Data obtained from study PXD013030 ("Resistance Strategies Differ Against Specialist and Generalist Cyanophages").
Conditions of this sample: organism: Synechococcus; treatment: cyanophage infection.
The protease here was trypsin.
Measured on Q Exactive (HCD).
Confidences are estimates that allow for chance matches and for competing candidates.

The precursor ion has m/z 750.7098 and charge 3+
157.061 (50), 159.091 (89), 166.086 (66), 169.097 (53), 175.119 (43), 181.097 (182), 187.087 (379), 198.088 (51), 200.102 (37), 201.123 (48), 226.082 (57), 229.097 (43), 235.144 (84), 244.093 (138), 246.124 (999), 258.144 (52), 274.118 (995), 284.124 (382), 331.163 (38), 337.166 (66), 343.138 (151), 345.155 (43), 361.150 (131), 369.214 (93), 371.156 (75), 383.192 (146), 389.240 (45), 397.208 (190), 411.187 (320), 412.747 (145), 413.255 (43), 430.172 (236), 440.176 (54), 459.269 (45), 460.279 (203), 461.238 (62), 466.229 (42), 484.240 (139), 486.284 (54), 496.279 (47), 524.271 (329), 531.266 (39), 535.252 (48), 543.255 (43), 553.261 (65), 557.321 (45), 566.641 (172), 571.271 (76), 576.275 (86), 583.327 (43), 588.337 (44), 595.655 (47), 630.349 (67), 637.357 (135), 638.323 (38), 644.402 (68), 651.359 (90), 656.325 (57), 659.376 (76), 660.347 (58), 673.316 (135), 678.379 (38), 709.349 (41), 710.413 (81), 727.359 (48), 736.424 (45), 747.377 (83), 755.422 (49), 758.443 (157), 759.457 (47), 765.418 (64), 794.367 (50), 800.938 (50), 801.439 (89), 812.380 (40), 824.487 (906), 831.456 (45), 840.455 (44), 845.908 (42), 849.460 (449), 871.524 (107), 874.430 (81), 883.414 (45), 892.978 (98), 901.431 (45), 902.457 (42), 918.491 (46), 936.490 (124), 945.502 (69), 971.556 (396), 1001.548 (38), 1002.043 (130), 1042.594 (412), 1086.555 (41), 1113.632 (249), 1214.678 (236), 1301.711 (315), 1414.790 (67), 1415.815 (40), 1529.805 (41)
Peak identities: 389.24: y(3) +LEK | 460.28: y(4) +A | 644.40: y(6) +LA | 945.50: y(18) 2+ | 274.12: b(2) +SW | 361.15: b(3) +S | 258.14: y(2)-H2O | 1001.55: y(9)-H2O | 892.98: y(17)-H2O 2+ | 936.49: y(18)-H2O 2+ | 343.14: b(3)-H2O | 430.17: b(4)-H2O | 246.12: a(2) | 331.16: internal STAA | 159.09: immonium W
ID: SWSSPAD[+57.0215]LSTAAFPMLAALEK 25%; else SWSSPADLSTAAFPM[+57.0215]LAALEK 5%
The fragments leave the site open.